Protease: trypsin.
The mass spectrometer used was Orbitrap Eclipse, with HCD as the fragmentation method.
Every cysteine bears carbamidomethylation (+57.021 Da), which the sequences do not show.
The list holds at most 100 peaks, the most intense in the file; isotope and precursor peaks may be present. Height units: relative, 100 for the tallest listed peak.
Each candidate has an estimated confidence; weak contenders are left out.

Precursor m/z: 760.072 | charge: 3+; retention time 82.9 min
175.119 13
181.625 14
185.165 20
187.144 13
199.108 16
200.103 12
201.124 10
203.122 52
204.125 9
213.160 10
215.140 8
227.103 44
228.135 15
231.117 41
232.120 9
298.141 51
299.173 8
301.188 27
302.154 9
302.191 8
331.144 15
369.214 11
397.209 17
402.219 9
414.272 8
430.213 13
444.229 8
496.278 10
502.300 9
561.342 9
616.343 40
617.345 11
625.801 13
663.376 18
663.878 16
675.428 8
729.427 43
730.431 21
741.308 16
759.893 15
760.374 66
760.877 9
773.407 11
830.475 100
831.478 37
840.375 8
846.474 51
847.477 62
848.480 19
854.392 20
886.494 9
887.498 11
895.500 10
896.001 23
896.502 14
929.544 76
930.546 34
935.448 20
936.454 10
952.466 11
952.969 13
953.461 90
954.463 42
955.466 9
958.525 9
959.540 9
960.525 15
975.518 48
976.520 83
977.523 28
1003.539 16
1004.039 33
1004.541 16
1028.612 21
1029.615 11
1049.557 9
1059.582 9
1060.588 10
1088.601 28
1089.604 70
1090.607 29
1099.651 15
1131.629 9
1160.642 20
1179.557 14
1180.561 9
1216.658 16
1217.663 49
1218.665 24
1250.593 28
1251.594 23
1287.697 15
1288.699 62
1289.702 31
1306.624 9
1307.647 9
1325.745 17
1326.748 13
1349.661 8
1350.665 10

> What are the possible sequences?
VLN(+0.98)GPEGEGVPEAVVTLNNQIK [90%]

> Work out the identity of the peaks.
y7: 830.475
b10: 953.461
y8: 929.544
internal PEA: 298.141
y6: 729.427
b10 M+1: 954.463
y5: 616.343
y7 M+1: 831.478
y8 M+1: 930.546
b13: 1250.593
b13 M+1: 1251.594
y6 M+1: 730.431
y9: 1028.612
b10-H2O: 935.448
a2: 185.165
b9: 854.392
y12²⁺: 663.376
y12: 1325.745
internal VPEA: 397.209
y12²⁺ M+1: 663.878
y10: 1099.651
b12: 1179.557
y12 M+1: 1326.748
y5 M+1: 617.345
y9 M+1: 1029.615
b2: 213.160
b14 M+1: 1350.665
internal PEAVV: 496.278
b10-H2O M+1: 936.454
y4: 502.300
b10 M+2: 955.466
b12 M+1: 1180.561
b14: 1349.661

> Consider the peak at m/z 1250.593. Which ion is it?
You are looking at b13 at m/z 1250.593, which corresponds to the first 13 residues (VLNGPEGEGVPEA), charge 1+.

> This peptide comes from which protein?
Nodal modulator 1 (LOC100752363, A0A3L7HFY2), residues 330 to 351; the same sequence is also encoded elsewhere (other genes: 1).